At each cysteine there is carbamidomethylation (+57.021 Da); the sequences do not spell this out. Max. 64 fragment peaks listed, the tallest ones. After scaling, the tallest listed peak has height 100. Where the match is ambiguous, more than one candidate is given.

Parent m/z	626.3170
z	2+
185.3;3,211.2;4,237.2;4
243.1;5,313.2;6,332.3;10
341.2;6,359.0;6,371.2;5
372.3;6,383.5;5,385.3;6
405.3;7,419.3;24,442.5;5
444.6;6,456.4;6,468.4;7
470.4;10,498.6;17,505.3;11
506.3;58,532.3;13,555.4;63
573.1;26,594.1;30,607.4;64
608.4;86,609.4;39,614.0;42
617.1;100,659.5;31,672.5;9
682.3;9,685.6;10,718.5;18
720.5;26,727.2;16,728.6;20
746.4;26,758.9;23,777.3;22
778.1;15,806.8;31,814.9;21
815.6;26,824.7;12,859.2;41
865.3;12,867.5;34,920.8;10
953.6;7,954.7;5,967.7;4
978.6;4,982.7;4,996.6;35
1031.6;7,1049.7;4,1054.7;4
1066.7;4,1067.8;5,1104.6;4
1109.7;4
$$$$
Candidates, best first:
  AAIEM(+15.99)LTSSFR(+10.01), probability 0.99
Chemical formula: C47[13C]6H88N10[15N]4O18S
Precursor mass error: -0.8 ppm
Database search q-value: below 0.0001
Peak assignments:
- 185.3: y1
- 332.3: y2
- 385.3: b4
- 419.3: y3
- 506.3: y4
- 532.3: b5
- 555.4: y9²⁺
- 607.4: y5
- 617.1: p-H2O²⁺
- 718.5: a7
- 720.5: y6
- 746.4: b7
- 867.5: y7
- 978.6: y8-H2O
- 996.6: y8
- 1109.7: y9

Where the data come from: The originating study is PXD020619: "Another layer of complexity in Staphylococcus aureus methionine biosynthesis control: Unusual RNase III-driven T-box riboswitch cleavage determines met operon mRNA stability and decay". Derived from Staphylococcus aureus subsp. aureus str. Newman. The sample: strain: Newman; material: cells; medium: chemically defined medium without methionine; treatment: methionine addition after methionine deprivation; dose: 10 mM methionine. For digestion, trypsin was used. Fragment tolerance: 0.5 m/z.